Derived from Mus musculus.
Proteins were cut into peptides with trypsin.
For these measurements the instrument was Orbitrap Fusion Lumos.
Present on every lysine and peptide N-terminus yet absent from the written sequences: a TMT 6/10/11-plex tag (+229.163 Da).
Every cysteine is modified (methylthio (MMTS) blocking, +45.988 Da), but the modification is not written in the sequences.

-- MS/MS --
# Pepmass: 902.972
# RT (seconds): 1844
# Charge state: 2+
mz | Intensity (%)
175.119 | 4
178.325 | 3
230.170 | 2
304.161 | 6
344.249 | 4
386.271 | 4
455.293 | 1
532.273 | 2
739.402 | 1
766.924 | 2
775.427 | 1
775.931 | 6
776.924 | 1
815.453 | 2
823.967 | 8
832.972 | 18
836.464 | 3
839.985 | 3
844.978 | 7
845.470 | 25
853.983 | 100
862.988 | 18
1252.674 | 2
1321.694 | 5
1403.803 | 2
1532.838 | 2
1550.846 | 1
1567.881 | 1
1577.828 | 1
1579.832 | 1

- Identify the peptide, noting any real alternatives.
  {"RS[Phospho]FSKEVEER": 0.95}

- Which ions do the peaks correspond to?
  175.12 → y1
304.16 → y2
532.27 → y4
1252.67 → y8
386.27 → b1
1321.69 → y9-H3PO4
455.29 → b2-H3PO4
1403.80 → b8-H3PO4
1532.84 → b9-H3PO4
766.92 → b9-H3PO4²⁺
853.98 → parent-H3PO4²⁺
230.17 → tag ion

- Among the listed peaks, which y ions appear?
  y1, y2, y4 and y8.

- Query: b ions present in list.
  b1.